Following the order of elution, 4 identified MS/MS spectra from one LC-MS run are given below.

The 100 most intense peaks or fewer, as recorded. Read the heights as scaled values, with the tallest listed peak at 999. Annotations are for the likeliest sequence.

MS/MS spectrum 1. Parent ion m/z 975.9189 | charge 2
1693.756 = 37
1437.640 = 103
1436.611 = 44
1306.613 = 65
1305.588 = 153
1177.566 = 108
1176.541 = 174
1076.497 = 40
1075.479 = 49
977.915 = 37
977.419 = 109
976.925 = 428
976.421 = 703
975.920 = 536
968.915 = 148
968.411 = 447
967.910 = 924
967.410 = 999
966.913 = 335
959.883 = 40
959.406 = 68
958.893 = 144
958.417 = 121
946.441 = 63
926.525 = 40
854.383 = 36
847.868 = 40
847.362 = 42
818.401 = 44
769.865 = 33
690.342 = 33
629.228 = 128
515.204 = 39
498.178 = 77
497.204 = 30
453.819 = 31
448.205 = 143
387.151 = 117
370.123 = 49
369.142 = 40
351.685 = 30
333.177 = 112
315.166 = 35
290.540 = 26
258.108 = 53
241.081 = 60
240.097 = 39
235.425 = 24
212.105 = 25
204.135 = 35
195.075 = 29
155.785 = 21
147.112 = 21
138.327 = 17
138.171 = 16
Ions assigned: 147.11 is y1; 204.14 is y2; 333.18 is y3; 448.21 is y4; 690.34 is y6; 818.40 is y7; 946.44 is y8; 1075.48 is y9; 1176.54 is y10; 1305.59 is y11; 1436.61 is y12; 1693.76 is y14; 847.36 is y14^2; 258.11 is b2; 387.15 is b3; 515.20 is b4; 315.17 is y3-18; 240.10 is b2-18; 241.08 is b2-17; 369.14 is b3-18; 370.12 is b3-17; 497.20 is b4-18; 498.18 is b4-17; 629.23 is b5-17; 966.91 is precursor-18^2; 967.41 is precursor-17^2; 975.92 is precursor^2; 847.87 is y14^2 iso1; 967.91 is precursor-17^2 iso1; 968.41 is precursor-17^2 iso2; 968.92 is precursor-17^2 iso3; 976.42 is precursor^2 iso1; 976.93 is precursor^2 iso2; 977.42 is precursor^2 iso3
Best match: QEEQMETEQQNKDEGK [0.99]
Formula: C76H123N23O35S
Measured neutral mass: 1949.823 Da

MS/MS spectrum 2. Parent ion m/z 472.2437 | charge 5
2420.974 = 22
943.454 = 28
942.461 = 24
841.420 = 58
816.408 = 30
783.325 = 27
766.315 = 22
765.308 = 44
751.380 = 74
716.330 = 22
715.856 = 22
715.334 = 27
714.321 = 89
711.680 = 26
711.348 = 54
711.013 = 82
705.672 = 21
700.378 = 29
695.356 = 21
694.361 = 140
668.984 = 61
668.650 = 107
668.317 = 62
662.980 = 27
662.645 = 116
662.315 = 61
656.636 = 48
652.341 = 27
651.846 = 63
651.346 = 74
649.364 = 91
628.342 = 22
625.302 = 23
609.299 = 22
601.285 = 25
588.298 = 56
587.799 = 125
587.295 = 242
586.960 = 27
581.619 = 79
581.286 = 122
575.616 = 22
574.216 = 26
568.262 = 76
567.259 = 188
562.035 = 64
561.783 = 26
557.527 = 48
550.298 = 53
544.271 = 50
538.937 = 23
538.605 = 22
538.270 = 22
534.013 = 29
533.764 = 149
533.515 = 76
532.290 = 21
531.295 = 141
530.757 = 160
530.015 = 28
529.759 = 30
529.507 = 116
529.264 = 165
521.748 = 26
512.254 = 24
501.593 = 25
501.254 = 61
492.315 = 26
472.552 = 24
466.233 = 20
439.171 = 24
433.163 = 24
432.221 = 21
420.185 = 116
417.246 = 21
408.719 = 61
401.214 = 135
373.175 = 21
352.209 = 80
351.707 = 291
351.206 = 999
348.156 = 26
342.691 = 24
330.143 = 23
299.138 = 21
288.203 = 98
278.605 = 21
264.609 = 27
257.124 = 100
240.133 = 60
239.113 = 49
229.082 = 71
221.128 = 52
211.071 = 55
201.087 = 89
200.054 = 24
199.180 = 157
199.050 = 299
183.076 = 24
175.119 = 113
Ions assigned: 175.12 is y1; 432.22 is y3; 351.21 is y5^2; 408.72 is y6^2; 466.23 is y7^2; 530.76 is y8^2; 587.30 is y9^2; 651.35 is y10^2; 715.86 is y11^2; 751.38 is y12^2; 501.25 is y12^3; 544.27 is y13^3; 586.96 is y14^3; 625.30 is y15^3; 668.32 is y16^3; 711.01 is y17^3; 649.36 is b11^2; 342.69 is y5-17^2; 521.75 is y8-18^2; 199.18 is a2; 351.71 is y5^2 iso1; 352.21 is y5^2 iso2; 501.59 is y12^3 iso1; 587.80 is y9^2 iso1; 588.30 is y9^2 iso2; 651.85 is y10^2 iso1; 668.65 is y16^3 iso1; 668.98 is y16^3 iso2; 711.35 is y17^3 iso1; 711.68 is y17^3 iso2
Best match: LIKEDQEAEKLEDDIRQER [0.99]
Formula: C98H165N29O38
Measured neutral mass: 2356.182 Da

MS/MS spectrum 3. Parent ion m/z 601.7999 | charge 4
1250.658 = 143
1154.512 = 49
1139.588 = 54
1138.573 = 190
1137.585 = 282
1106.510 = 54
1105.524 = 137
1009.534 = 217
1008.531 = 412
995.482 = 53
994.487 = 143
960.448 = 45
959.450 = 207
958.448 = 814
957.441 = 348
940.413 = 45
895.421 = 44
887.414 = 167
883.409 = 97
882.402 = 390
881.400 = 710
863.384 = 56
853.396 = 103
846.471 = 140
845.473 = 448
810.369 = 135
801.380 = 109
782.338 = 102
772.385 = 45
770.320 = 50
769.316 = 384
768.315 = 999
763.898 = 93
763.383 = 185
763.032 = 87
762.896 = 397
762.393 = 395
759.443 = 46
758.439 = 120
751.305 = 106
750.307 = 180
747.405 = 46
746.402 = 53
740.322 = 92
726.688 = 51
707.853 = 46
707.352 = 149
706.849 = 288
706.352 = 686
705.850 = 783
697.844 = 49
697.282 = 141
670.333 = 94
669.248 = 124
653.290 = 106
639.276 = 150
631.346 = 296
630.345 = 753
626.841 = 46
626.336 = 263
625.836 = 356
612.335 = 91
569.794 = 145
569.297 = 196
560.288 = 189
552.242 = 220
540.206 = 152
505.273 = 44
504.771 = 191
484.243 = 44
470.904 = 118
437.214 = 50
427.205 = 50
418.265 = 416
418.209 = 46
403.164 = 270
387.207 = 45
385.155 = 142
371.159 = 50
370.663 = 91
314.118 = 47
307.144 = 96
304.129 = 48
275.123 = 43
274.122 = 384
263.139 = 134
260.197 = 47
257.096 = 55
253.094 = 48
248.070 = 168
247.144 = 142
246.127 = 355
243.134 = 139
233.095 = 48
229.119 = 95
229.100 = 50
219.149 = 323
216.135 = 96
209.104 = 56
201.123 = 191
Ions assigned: 260.20 is y2; 418.27 is y4; 630.35 is y6; 758.44 is y7; 845.47 is y8; 1008.53 is y9; 504.77 is y9^2; 1137.59 is y10; 569.30 is y10^2; 1250.66 is y11; 625.84 is y11^2; 705.85 is y12^2; 470.90 is y12^3; 762.39 is y13^2; 229.12 is b2; 437.21 is b4; 552.24 is b5; 639.28 is b6; 768.32 is b7; 881.40 is b8; 994.49 is b9; 1154.51 is b10; 612.34 is y6-18; 560.29 is y10-18^2; 750.31 is b7-18; 863.38 is b8-18; 201.12 is a2; 740.32 is a7; 209.10 is int(AH); 216.14 is int(SK); 243.13 is int(EI); 246.13 is int(LC(cam)-28); 253.09 is int(HD); 274.12 is int(LC(cam)); 385.16 is int(C(cam)LE-18); 387.21 is int(ILC(cam)); 403.16 is int(C(cam)LE); 484.24 is int(PDTGL); 275.12 is int(LC(cam)) iso1; 505.27 is y9^2 iso1; 569.79 is y10^2 iso1; 626.34 is y11^2 iso1; 626.84 is y11^2 iso2; 631.35 is y6 iso1; 706.35 is y12^2 iso1; 706.85 is y12^2 iso2; 707.35 is y12^2 iso3; 751.31 is b7-18 iso1; 759.44 is y7 iso1; 762.90 is y13^2 iso1; 769.32 is b7 iso1; 770.32 is b7 iso2; 846.47 is y8 iso1; 882.40 is b8 iso1; 883.41 is b8 iso2; 995.48 is b9 iso1; 1009.53 is y9 iso1
Best match: VEAHDSEILC(cam)LEYSKPDTGLK [0.99]
Formula: C104H166N26O37S
Measured neutral mass: 2403.170 Da

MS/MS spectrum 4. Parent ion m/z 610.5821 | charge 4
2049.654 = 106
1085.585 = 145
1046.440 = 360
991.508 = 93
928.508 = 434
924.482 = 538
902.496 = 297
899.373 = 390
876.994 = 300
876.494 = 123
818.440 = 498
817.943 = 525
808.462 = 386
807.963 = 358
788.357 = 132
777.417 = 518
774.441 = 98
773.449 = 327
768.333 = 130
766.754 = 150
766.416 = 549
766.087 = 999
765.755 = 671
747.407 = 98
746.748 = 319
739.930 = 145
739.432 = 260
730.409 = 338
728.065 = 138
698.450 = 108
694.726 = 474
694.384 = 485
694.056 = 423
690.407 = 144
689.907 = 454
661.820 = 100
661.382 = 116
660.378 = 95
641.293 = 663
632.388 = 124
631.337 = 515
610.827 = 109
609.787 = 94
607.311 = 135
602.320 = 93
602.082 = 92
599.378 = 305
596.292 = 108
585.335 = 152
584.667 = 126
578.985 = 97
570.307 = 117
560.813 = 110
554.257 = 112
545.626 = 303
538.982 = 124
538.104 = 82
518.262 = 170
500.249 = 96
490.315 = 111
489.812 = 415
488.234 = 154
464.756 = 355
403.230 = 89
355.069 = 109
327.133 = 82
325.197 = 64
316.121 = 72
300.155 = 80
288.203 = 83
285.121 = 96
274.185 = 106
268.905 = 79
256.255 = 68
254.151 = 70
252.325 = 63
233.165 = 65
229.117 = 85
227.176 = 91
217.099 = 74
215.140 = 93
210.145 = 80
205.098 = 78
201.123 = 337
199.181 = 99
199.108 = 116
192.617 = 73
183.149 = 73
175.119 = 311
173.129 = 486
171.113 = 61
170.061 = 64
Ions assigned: 175.12 is y1; 489.81 is y8^2; 632.39 is y10^2; 689.91 is y11^2; 739.43 is y12^2; 807.96 is y13^2; 538.98 is y13^3; 876.49 is y14^2; 584.67 is y14^3; 694.06 is y17^3; 746.75 is y19^3; 765.76 is y20^3; 500.25 is int(VDVW); 490.32 is y8^2 iso1; 690.41 is y11^2 iso1; 694.38 is y17^3 iso1; 739.93 is y12^2 iso1; 766.09 is y20^3 iso1; 766.42 is y20^3 iso2; 766.75 is y20^3 iso3; 808.46 is y13^2 iso1
Best match: GSGGTSQLHHVDVWPLNLLRPR [0.90]
Formula: C108H171N35O30
Measured neutral mass: 2438.299 Da

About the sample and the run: Species of origin: Homo sapiens. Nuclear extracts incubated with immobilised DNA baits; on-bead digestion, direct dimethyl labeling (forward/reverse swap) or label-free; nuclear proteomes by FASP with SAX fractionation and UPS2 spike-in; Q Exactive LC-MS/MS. Sample details: material: peripheral blood mononuclear cell nuclear extract; treatment: none (nuclear proteome); extract: nuclear extract, FASP digest; method: label-free, SAX fractionation; fraction: SAX pH 4. Protease used: trypsin. Spectra were acquired by HCD fragmentation.